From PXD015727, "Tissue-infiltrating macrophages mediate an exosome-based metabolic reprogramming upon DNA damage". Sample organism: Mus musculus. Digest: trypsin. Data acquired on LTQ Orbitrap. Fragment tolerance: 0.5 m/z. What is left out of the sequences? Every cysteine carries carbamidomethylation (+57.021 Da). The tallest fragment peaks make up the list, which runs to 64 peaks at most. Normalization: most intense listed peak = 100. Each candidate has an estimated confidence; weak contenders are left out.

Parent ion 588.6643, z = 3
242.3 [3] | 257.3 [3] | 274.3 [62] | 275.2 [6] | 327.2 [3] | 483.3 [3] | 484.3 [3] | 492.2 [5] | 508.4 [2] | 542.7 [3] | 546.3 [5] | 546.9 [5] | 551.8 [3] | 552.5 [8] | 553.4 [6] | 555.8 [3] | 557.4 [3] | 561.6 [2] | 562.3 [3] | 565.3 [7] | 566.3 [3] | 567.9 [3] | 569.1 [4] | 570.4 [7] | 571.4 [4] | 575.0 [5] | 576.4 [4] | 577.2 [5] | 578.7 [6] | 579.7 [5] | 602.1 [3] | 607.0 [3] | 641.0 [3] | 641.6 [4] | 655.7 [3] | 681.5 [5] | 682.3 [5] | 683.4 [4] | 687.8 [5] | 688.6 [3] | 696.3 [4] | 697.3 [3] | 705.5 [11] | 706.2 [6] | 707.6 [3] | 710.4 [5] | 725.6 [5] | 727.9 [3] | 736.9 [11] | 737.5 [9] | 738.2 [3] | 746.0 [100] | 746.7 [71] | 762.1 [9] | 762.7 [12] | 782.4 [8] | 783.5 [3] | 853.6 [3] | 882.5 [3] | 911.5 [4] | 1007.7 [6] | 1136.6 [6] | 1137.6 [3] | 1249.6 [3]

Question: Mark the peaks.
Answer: 242.3 = b3 | 257.3 = y2-NH3 | 274.3 = y2 | 484.3 = b5 | 552.5 = y4 | 607.0 = b11^2 | 641.0 = y10^2 | 681.5 = y5 | 705.5 = y11^2 | 725.6 = b7 | 736.9 = b13-H2O^2 | 746.0 = b13^2 | 762.1 = y12^2 | 782.4 = y6 | 783.5 = y6+i | 853.6 = b8 | 911.5 = y7

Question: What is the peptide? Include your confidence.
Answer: AGLLEKLKETEYDVR (99%)

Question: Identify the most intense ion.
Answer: mz=746.0; ion=b13^2; description=the first 13 residues (AGLLEKLKETEYD), charge 2+

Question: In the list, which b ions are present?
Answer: b3, b5, b7, b8, b11 and b13.

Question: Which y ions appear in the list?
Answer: y2, y4, y5, y6, y7, y10, y11 and y12.